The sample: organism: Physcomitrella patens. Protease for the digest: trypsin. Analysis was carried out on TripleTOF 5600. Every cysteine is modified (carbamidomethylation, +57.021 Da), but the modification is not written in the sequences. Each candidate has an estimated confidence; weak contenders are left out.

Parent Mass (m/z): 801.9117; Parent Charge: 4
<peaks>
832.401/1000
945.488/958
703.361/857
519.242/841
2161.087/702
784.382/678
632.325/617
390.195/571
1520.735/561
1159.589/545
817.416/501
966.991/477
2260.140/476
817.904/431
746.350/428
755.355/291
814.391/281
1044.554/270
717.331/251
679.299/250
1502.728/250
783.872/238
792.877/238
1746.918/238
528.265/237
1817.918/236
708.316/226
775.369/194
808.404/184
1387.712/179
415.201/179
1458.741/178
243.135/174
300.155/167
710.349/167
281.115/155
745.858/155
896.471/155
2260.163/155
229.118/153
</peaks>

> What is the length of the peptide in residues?
Length: 29 residues.

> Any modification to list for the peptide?
No, there is none to report.

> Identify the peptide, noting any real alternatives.
KQEVHSNGPVLDDTILADLDVIEAIENEK
Match confidence: secure, 99%
Lower-ranked matches: nothing close

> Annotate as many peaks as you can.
{"int(EV)": 229.12, "b4 2+": 243.14, "int(LAD)": 300.16, "y3": 390.20, "y4": 519.24, "y5": 632.33, "y6": 703.36, "b13 2+": 710.35, "b15-H2O 2+": 808.40, "y7-H2O": 814.39, "b15 2+": 817.42, "y7": 832.40, "y8": 945.49, "b18 2+": 966.99, "y9": 1044.55, "y10": 1159.59, "y12": 1387.71, "y13": 1458.74, "b14-H2O": 1502.73, "b14": 1520.74, "b16": 1746.92, "b17": 1817.92, "b20": 2161.09, "b21": 2260.14}